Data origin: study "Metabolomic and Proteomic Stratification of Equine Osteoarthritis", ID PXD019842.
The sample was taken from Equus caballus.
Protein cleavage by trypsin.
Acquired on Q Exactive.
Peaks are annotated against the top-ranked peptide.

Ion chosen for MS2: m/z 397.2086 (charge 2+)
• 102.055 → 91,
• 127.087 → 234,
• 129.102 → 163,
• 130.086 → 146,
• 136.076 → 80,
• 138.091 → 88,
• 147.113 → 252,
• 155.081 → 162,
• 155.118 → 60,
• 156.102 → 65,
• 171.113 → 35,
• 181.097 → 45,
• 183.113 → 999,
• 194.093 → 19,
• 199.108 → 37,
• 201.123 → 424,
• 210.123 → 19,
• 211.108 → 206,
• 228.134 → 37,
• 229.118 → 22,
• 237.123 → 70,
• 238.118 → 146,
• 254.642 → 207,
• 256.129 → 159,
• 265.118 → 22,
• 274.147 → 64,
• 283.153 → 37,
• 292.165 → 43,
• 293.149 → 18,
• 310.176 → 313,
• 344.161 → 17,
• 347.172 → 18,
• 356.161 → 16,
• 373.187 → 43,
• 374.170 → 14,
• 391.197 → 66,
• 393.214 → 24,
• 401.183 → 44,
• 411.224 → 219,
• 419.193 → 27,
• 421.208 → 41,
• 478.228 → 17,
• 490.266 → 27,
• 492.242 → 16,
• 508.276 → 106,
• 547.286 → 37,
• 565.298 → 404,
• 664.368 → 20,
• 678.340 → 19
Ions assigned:
147.113 → y1 +K
310.176 → y2 +Y
411.224 → y3 +T
508.276 → y4 +P
254.642 → y4++
565.298 → y5 +G
283.153 → y5++
664.368 → y6 +V
229.118 → b2 +EV
129.102 → y1-H2O
130.086 → y1-NH3
292.165 → y2-H2O
293.149 → y2-NH3
393.214 → y3-H2O
490.266 → y4-H2O
547.286 → y5-H2O
274.147 → y5-H2O++
211.108 → b2-H2O
102.055 → a1
201.123 → a2
127.087 → int. GP-CO
155.081 → int. GP
171.113 → int. PT-CO
181.097 → int. PT-H2O
199.108 → int. PT
237.123 → int. TY-CO
238.118 → int. GPT-H2O
256.129 → int. GPT
265.118 → int. TY
419.193 → int. GPTY
136.076 → immonium Y
Potential peptides:
* EVGPTYK (0.99)
Modified residues: none
Bonds covered: 6 of 6
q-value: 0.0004
Observed mass: 792.403 Da
Residues the ladder does not order: none